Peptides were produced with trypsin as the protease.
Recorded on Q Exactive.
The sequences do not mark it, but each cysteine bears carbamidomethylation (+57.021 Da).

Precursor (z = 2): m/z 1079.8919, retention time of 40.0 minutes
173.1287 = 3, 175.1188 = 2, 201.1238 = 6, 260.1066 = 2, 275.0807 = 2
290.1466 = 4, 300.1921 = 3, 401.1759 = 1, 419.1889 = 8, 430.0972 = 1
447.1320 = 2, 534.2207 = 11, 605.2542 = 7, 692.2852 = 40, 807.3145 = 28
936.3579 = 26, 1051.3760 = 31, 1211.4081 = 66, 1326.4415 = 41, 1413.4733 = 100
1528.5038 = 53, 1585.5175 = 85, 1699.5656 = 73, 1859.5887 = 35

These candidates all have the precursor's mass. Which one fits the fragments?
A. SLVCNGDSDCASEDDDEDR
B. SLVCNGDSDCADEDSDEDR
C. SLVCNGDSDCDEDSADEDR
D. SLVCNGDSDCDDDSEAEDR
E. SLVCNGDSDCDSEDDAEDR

It is C, SLVCNGDSDCDEDSADEDR. The number of matched b and y ions is 14 for A, 14 for B, 18 for C, 14 for D and 15 for E.

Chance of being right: 99%
Peak assignments: {"y1": 175.1188, "y2": 290.1466, "y3": 419.1889, "y4": 534.2207, "y5": 605.2542, "y6": 692.2852, "y7": 807.3145, "y8": 936.3579, "y9": 1051.3760, "y10": 1211.4081, "y11": 1326.4415, "y12": 1413.4733, "y13": 1528.5038, "y14": 1585.5175, "y15": 1699.5656, "y16": 1859.5887, "b2": 201.1238, "b3": 300.1921, "y3-H2O": 401.1759, "a2": 173.1287, "internal VC": 260.1066, "internal CN": 275.0807, "internal CNGD": 447.1320}